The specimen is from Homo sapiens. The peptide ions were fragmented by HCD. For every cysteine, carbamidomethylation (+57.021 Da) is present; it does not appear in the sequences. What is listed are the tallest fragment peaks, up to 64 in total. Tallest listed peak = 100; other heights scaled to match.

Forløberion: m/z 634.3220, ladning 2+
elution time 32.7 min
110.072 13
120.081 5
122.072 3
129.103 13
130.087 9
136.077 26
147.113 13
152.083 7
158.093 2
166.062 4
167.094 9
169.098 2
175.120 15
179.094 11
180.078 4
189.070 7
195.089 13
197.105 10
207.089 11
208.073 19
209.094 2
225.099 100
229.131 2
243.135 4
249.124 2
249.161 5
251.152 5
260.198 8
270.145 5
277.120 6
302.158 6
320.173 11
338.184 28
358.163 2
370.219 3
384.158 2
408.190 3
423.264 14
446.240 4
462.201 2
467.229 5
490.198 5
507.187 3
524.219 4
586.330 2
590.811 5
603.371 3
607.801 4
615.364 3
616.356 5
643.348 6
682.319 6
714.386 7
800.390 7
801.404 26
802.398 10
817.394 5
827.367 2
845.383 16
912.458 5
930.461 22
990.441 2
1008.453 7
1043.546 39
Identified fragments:
147.113 y1 +K
260.198 y2 +L
423.264 y3 +Y
586.330 y4 +Y
643.348 y5 +G
714.386 y6 +A
930.461 y8 +ES
1043.546 y9 +L
590.811 y10++ +H
225.099 b2 +SH
338.184 b3 +L
467.229 b4 +E
682.319 b7 +SAG
845.383 b8 +Y
1008.453 b9 +Y
129.103 y1-H2O
130.087 y1-NH3
912.458 y8-H2O
207.089 b2-H2O
320.173 b3-H2O
827.367 b8-H2O
990.441 b9-H2O
197.105 a2
243.135 int. LE
251.152 int. HL
384.158 int. GYY
110.072 imm H
136.077 imm Y
Putative peptide: SHLESAGYYLK
Probability correct: 99%
Modified residues: none
Chemical formula: C58H86N14O18
Calculated mass: 1266.6245 Da
Share of listed intensity explained: 64%
Bonds covered: 10 of 10
Species: Homo sapiens
Observed mass: 1266.629 Da
Residues the ladder does not order: none